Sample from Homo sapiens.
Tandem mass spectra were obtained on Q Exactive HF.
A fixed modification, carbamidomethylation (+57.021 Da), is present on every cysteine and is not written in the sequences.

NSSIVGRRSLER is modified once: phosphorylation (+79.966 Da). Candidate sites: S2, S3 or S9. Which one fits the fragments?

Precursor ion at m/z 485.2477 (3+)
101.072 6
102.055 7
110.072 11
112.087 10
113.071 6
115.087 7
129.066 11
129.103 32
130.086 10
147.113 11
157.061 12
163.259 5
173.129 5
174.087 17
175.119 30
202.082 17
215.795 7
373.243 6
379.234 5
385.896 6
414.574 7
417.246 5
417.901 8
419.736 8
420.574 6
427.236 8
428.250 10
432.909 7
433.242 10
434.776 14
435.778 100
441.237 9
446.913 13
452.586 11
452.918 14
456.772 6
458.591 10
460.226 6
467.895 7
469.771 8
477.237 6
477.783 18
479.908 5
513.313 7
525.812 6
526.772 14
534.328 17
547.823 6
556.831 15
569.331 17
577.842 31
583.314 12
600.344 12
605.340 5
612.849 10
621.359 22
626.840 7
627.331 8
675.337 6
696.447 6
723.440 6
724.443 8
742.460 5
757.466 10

The modification resides on S9; written in full, NSSIVGRRS[Phospho]LER. Checked against y7²⁺ at 477.237, y8²⁺ at 526.772 and y9²⁺ at 583.314: S9 fits, no fit for S3. Ion(s) b2 at 202.082, y8²⁺ at 526.772 and y9²⁺ at 583.314: match for S9, no match for S2.

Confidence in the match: 0.99
Explained peaks: {"102.055": "E immonium", "112.087": "R-NH3 immonium", "174.087": "a2", "175.119": "y1", "202.082": "b2", "417.246": "y3", "427.236": "b8-NH3²⁺", "428.250": "y7-H3PO4²⁺", "452.586": "precursor-H3PO4³⁺", "452.918": "precursor-H3PO4³⁺ isotope", "477.237": "y7²⁺", "477.783": "y8-H3PO4²⁺", "526.772": "y8²⁺", "534.328": "y9-H3PO4²⁺", "577.842": "y10-H3PO4²⁺", "583.314": "y9²⁺", "621.359": "y11-H3PO4²⁺"}